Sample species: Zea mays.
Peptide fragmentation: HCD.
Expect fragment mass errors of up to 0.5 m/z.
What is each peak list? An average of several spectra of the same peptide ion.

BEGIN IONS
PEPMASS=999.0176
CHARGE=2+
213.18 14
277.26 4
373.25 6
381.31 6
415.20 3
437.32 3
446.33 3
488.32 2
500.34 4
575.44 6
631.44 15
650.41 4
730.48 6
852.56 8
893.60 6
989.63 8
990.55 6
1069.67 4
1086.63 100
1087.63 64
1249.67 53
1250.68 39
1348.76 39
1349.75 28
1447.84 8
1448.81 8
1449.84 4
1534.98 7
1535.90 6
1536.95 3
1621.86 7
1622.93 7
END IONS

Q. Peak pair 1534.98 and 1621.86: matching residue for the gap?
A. The spacing comes out at 86.88. That corresponds to serine (S), residue mass 87.03.

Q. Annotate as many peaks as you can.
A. 213.18 -> b2, 446.33 -> b4-NH3, 500.34 -> y4-H2O, 575.44 -> y5, 631.44 -> b6-H2O, 730.48 -> b7-H2O, 852.56 -> y7, 893.60 -> b8-H2O, 989.63 -> y8, 1069.67 -> y9-NH3, 1086.63 -> y9, 1087.63 -> y9 iso1, 1249.67 -> y10, 1250.68 -> y10 iso1, 1348.76 -> y11, 1349.75 -> y11 iso1, 1447.84 -> y12, 1448.81 -> y12 iso1, 1534.98 -> y13, 1535.90 -> y13 iso1, 1621.86 -> y14, 1622.93 -> y14 iso1

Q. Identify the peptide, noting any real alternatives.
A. VLYSSVVYPHNYGFVPR [0.99]